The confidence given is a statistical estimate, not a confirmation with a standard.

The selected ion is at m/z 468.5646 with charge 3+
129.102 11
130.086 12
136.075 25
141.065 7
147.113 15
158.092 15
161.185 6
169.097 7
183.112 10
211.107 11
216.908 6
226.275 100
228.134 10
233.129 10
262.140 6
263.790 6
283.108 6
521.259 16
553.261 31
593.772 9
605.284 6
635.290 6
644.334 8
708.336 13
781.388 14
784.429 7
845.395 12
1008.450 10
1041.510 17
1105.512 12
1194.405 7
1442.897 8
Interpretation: LNAPYHWM[Oxidation]LDK, 99%
Modified residues: oxidation on M8; Molecular formula: C65H94N16O17S; Theoretical neutral mass: 1402.6704 Da; Precursor mass error: +1.1 ppm; Protein: 40S ribosomal protein S4 (CHLRE_06g308250v5, A8IMP6); Protein's organism: Chlamydomonas reinhardtii; Neutral mass: 1402.672 Da
Explained peaks: 129.102 y_1-H2O; 130.086 y_1-NH3; 136.075 immonium Y; 147.113 y_1; 211.107 b_2-NH3; 228.134 b_2; 262.140 y_2; 521.259 y_8-CH4SO++; 553.261 y_8++; 708.336 y_5; 845.395 y_6; 1008.450 y_7; 1041.510 y_8-CH4SO; 1105.512 y_8

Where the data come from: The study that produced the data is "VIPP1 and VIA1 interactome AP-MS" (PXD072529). The study covers Synechocystis sp. PCC 6803 and Chlamydomonas reinhardtii. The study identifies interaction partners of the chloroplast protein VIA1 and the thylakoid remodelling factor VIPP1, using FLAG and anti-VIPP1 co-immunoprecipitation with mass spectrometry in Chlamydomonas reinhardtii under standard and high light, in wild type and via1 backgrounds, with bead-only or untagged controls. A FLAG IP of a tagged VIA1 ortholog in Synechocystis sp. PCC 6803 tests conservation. The proteins had been digested by trypsin. Fragmentation used: HCD.